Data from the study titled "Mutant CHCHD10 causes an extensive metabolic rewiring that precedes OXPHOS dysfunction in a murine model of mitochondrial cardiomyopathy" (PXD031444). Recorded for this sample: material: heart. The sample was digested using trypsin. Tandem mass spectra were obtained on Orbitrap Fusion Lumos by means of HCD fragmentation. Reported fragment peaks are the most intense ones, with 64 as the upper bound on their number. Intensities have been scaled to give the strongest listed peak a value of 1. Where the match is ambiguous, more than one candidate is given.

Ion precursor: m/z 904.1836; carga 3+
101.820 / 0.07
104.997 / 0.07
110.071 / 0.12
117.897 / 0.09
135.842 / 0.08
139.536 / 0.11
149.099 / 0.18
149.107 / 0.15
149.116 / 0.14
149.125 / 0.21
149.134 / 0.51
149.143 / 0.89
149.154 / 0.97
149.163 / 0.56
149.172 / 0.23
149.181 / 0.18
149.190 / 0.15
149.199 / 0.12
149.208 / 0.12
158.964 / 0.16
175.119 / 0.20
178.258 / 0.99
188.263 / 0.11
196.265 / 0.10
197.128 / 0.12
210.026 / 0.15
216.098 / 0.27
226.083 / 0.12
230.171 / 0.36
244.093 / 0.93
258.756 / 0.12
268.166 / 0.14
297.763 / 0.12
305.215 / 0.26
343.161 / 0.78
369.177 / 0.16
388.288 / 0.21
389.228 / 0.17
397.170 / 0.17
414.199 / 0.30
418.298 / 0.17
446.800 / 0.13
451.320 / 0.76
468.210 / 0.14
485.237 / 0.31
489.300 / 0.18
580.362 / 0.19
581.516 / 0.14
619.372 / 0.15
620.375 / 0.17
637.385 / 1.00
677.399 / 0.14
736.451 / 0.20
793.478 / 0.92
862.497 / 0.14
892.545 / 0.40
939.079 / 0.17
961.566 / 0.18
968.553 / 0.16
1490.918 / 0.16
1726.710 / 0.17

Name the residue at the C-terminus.
K = lysine.

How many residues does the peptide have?
The peptide has 21 residues.

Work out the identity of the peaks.
- y1 +K(tmtpro), 451.320
- y2 +E, 580.362
- y3 +G, 637.385
- y4 +V, 736.451
- y5 +G, 793.478
- y6 +V, 892.545
- b2 +NE, 244.093
- b3 +V, 343.161
- b4 +A, 414.199
- b5 +A, 485.237
- y3-18, 619.372
- b2-18, 226.083
- b4-17, 397.170
- b5-17, 468.210
- a2, 216.098
- cleaved tag, 305.215

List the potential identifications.
NEVAALTAAGK(tmtpro)EVM(ox)IVGVGEK(tmtpro)
Reliability: 99%
Close rivals: none found

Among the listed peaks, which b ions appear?
b2, b3, b4 and b5.

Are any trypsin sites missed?
Total missed: 1 (after K11).

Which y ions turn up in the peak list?
y1, y2, y3, y4, y5 and y6.

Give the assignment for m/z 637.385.
Peak m/z 637.385 -> y3: the last 3 residues (GEK), charge 1+.